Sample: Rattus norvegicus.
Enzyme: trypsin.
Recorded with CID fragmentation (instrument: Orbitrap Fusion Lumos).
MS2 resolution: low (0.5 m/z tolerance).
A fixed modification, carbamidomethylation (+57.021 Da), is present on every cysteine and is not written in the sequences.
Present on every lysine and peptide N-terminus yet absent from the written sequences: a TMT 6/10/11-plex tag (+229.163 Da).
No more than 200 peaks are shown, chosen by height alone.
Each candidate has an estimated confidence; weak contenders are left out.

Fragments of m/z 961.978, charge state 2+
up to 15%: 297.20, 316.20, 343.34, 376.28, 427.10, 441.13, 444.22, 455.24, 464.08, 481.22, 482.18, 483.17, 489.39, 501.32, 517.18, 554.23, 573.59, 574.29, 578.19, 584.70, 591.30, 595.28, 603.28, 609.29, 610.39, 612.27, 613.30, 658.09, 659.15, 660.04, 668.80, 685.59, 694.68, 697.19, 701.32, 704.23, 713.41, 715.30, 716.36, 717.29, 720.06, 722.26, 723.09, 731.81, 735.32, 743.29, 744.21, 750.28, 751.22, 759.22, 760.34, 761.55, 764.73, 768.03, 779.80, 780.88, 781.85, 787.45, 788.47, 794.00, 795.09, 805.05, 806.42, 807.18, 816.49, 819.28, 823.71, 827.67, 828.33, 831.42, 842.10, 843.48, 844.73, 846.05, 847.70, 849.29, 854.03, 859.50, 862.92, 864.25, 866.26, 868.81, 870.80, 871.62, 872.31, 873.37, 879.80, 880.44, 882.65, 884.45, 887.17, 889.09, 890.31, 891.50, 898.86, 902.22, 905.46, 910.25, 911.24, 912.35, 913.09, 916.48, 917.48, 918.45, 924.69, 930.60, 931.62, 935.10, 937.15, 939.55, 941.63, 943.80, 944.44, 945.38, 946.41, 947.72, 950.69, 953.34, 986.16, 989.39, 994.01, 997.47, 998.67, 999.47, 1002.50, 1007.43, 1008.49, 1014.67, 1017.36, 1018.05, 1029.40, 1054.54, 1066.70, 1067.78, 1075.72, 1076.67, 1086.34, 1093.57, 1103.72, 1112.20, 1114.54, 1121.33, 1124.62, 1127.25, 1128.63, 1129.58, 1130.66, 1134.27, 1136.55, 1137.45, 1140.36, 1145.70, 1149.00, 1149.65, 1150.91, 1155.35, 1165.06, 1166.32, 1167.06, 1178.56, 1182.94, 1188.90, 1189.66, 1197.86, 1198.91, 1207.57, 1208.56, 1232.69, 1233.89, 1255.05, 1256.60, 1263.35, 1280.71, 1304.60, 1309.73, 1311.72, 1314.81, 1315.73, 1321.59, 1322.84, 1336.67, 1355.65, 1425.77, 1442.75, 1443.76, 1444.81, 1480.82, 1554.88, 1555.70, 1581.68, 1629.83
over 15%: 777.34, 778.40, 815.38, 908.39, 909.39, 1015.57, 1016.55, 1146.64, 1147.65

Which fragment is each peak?
1146.64 = b_9 | 777.34 = y_6 | 1015.57 = b_8 | 908.39 = y_7 | 916.48 = b_7 | 1442.75 = b_12 | 787.45 = b_6 | 481.22 = y_3 | 1007.43 = y_8 | 1129.58 = b_9-NH3 | 1136.55 = y_9 | 716.36 = b_5 | 1314.81 = b_11 | 1130.66 = b_9-NH3 iso1 | 788.47 = b_6 iso1 | 482.18 = y_3 iso1 | 717.29 = b_5 iso1

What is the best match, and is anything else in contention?
ITGTNAEVMPAQWEF
Probability: 99%
Runners-up: none found

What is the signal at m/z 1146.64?
The identity of the m/z 1146.64 peak is b_9: the first 9 residues (ITGTNAEVM), charge 1+.